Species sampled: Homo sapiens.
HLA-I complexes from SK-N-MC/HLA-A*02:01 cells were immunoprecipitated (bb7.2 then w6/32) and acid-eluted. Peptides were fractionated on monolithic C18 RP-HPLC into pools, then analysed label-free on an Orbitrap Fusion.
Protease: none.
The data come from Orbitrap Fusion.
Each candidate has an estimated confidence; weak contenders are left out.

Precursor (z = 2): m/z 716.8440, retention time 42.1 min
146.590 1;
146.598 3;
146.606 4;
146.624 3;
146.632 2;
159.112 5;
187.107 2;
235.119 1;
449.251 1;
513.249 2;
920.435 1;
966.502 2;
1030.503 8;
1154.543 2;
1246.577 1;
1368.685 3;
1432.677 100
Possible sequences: {"SVTDPEKYPHM[Oxidation]L": 0.90}
Modifications: oxidation on M11; Calculated mass: 1431.6704 Da; Organism: Homo sapiens
Identified fragments:
a2: 159.112
b2: 187.107
y4-CH4SO: 449.251
y4: 513.249
b8: 920.435
y8-CH4SO: 966.502
y8: 1030.503
b10: 1154.543
y10: 1246.577
prec: 1432.677